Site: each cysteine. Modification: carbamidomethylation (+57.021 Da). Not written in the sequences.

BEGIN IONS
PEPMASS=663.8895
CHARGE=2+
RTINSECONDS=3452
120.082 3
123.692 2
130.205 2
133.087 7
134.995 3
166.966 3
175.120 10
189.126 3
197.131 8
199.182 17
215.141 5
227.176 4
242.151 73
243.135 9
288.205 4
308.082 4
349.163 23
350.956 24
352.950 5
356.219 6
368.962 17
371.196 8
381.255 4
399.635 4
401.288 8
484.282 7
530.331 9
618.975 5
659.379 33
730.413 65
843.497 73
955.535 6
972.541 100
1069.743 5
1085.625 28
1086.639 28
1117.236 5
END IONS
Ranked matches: {"GALLELAEELLR": "99%"}
PTMs: none; Theoretical neutral mass: 1325.7555 Da; Precursor mass error: +6.8 ppm; Share of listed intensity explained: 73%; Cleavages seen: 9 of 11; Stretches of unproven order: G1-L3
Assigned peaks: 175.120: y1; 199.182: int(LL-CO); 215.141: int(LE-CO); 227.176: int(LL); 242.151: b3; 243.135: int(LE); 288.205: y2; 356.219: int(LLE); 401.288: y3; 484.282: b5; 530.331: y4; 659.379: y5; 730.413: y6; 843.497: y7; 972.541: y8; 1085.625: y9

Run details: Sample: Homo sapiens. The technique used to fragment the peptides was HCD.